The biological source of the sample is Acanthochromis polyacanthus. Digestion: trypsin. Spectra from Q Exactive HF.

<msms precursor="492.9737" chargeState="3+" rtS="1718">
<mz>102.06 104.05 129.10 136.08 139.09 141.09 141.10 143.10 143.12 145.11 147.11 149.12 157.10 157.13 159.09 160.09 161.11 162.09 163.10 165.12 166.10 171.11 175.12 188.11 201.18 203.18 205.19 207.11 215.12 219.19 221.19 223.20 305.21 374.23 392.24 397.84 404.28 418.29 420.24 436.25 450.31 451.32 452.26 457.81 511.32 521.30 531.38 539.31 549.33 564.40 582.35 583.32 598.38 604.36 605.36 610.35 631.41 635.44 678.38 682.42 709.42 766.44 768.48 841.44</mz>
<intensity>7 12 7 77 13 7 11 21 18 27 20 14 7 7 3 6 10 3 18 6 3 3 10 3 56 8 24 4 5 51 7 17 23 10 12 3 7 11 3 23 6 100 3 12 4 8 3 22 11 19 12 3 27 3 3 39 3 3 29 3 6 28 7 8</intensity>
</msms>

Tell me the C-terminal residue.
Lysine (K).

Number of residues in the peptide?
Residues: 8.

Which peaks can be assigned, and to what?
mz,ion
305.21,whole tag
392.24,b1
451.32,y1
511.32,a2
521.30,b2-H2O
539.31,b2
582.35,a3
598.38,y2
610.35,b3
709.42,b4
766.44,b5

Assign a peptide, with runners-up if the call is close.
(itraq8)-SFAVGIFK(itraq8)
Estimated confidence: 0.99
Not ruled out: none

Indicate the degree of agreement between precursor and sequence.
Calculated m/z: 492.9727; error: +2.1 ppm.

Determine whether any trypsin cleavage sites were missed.
No missed cleavages.

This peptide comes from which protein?
Very long-chain specific acyl-CoA dehydrogenase, mitochondrial (A0A3Q1EQF4), residues 75 to 82.